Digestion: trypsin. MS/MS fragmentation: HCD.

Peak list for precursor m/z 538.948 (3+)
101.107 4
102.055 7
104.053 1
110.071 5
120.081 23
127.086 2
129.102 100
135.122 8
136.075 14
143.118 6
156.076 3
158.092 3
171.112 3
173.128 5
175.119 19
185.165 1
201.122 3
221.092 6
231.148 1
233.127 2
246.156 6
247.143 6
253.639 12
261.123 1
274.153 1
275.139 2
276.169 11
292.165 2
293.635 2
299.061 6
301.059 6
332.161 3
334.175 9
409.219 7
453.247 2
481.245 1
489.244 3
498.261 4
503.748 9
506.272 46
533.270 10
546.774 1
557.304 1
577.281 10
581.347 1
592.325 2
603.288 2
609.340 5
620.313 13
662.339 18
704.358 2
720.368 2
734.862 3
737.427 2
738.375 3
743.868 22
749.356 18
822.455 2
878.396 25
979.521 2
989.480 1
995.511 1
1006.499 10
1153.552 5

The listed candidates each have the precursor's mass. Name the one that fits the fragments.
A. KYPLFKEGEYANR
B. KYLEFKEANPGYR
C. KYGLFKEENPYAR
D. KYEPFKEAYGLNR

It is C, KYGLFKEENPYAR.

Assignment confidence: 0.99
Peak identities:
- 101.107: a1
- 102.055: imm(E)
- 120.081: imm(F)
- 136.075: imm(Y)
- 143.118: int. GL-CO
- 158.092: y1-NH3
- 171.112: int. GL
- 175.119: y1
- 221.092: int. YG
- 233.127: int. PY-CO
- 246.156: y2
- 253.639: y4²⁺
- 261.123: int. PY
- 274.153: b2-H2O
- 275.139: b2-NH3
- 276.169: int. FK
- 292.165: b2
- 332.161: b3-NH3
- 334.175: int. YGL
- 409.219: y3
- 481.245: int. YGLF
- 489.244: y4-NH3
- 498.261: b8²⁺
- 503.748: y8²⁺
- 506.272: y4
- 533.270: prec-NH3³⁺
- 546.774: b9-NH3²⁺
- 577.281: y9²⁺
- 581.347: a5
- 603.288: y5-NH3
- 609.340: b5
- 620.313: y5
- 662.339: y11²⁺
- 734.862: y12-H2O²⁺
- 737.427: b6
- 743.868: y12²⁺
- 749.356: y6
- 878.396: y7
- 989.480: y8-NH3
- 995.511: b8
- 1006.499: y8
- 1153.552: y9